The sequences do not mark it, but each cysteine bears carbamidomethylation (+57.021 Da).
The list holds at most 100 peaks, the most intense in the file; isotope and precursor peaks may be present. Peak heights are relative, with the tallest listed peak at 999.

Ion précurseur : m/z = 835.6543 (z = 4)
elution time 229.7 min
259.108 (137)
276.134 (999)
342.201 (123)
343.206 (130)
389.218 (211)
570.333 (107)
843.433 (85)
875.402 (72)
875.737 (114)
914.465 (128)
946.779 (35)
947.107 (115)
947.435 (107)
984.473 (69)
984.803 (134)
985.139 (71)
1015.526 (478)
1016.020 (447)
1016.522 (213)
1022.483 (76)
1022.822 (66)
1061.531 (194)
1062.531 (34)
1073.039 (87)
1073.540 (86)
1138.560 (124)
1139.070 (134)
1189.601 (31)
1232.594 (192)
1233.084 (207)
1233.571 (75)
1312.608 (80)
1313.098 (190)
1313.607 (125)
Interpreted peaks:
ion	m/z
y3	343.206
y5	570.333
y8	843.433
y9	914.465
y10	1061.531
y11	1189.601
y18 2+	1015.526
y19 2+	1073.039
y20 2+	1138.560
y22 2+	1232.594
y23 2+	1312.608
y23 3+	875.402
y25 3+	946.779
y26 3+	984.473
b2	276.134
b3	389.218
b2-NH3	259.108
internal IID	342.201
y23 3+ iso1	875.737
y26 3+ iso1	984.803
y26 3+ iso2	985.139
y18 2+ iso1	1016.020
y18 2+ iso2	1016.522
y10 iso1	1062.531
y19 2+ iso1	1073.540
y20 2+ iso1	1139.070
y23 2+ iso1	1313.098
y23 2+ iso2	1313.607
Proposed peptide: FQIIDVCGMMDPITKYTHQFASADNIPAR
Probability: 99%
PTMs: only the fixed ones; Calculated monoisotopic mass: 3338.5886 Da; Error: -0.2 ppm; Explained intensity: 88%; Protein's organism: Pseudomonas putida; Order not fixed by the main ion series: F1-Q2, D5-V6, G8-M9, P12-H18, S22-D24, N25-I26, P27-R29

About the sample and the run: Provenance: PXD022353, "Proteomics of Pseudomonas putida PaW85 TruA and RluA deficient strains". The sample comes from Pseudomonas putida KT2440. The sample: strain: PaW85 (KT2440 isogenic); material: whole cells; genotype: rluA deletion; medium: M9 glucose + casamino acids; time: mid-log phase. Digestion protease: trypsin. Instrument of acquisition: LTQ Orbitrap XL.